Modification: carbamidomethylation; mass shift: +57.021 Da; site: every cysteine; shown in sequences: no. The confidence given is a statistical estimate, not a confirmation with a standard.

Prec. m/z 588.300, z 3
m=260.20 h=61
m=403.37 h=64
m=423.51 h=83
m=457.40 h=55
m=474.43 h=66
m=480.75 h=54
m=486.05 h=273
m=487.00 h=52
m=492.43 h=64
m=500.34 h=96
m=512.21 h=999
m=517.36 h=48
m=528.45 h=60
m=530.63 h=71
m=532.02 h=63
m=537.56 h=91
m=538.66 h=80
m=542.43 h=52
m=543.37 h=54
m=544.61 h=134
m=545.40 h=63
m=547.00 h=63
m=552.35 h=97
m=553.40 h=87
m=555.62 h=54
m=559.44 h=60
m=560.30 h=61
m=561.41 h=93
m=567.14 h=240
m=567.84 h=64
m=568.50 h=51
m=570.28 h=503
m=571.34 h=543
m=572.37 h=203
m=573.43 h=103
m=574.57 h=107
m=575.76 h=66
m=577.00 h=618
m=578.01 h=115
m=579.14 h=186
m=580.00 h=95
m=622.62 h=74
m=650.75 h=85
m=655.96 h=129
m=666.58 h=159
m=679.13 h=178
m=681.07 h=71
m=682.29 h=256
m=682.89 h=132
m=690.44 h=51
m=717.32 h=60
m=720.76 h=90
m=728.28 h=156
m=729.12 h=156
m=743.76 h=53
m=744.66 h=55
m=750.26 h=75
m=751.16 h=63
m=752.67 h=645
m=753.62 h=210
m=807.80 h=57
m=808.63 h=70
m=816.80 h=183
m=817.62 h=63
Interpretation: MQM(ox)LK(ac)LDKENAIDR
Chance of being right: 45%
Also possible: MQM(ox)LK(ac)LDKENALDR (prob. 45%)
What each peak is for the first candidate:
752.67 → y_12 2+
571.34 → y_5-NH3
570.28 → y_5-H2O
572.37 → y_5-NH3 isotope
816.80 → y_13 2+
679.13 → y_11 2+
537.56 → y_9 2+
423.51 → y_7 2+
681.07 → b_11 2+
403.37 → y_3
260.20 → b_2
717.32 → y_6
480.75 → y_8 2+
690.44 → b_5

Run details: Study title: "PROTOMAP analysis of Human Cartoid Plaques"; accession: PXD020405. Species: Homo sapiens. Sample details: material: carotid atherosclerotic plaque tissue; clinical group: carotid atherosclerosis; method: SDS-PAGE in-gel tryptic digest, label-free LC-MS/MS; fraction: gel band 14. Digestion enzyme: trypsin. MS2 fragmentation method: CID. MS2 resolution: low (0.5 m/z tolerance).